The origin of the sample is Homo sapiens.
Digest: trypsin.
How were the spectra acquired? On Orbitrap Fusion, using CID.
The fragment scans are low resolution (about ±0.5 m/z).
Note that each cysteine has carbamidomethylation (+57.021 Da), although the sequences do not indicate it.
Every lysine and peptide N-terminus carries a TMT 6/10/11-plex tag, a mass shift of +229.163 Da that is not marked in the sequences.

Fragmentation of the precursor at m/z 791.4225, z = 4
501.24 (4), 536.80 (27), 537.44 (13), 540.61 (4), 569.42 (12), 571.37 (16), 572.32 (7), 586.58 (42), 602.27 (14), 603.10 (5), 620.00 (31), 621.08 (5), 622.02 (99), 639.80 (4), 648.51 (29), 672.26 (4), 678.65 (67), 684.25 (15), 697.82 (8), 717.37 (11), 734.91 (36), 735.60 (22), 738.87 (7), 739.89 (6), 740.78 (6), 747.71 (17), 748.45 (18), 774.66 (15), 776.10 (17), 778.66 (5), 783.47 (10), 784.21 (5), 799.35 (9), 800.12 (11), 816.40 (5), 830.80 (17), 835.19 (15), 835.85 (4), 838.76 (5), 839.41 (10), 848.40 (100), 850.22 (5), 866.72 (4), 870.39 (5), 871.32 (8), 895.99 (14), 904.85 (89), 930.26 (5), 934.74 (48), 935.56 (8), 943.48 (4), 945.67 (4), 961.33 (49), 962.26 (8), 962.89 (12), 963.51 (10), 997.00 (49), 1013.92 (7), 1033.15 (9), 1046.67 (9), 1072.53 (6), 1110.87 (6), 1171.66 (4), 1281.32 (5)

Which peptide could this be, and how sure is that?
#1 DLLPSDMAVALLEAQAGTGHIIDPATSAR 99%

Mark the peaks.
569.42	y11(2+)
571.37	b3
572.32	b3 M+1
586.58	b9(2+)
602.27	y6
603.10	y6 M+1
620.00	y12(2+)
622.02	b10(2+)
648.51	y13(2+)
678.65	b11(2+)
684.25	y14(2+)
697.82	y21(3+)
717.37	y7
747.71	y15(2+)
783.47	y16(2+)
835.19	b14(2+)
848.40	y17(2+)
870.39	b6
904.85	y18(2+)
934.74	b16(2+)
943.48	y9
961.33	y19(2+)
962.89	b17(2+)
997.00	y20(2+)
1033.15	b19-18(2+)
1072.53	b8
1110.87	b20(2+)
1171.66	b9
1281.32	b23(2+)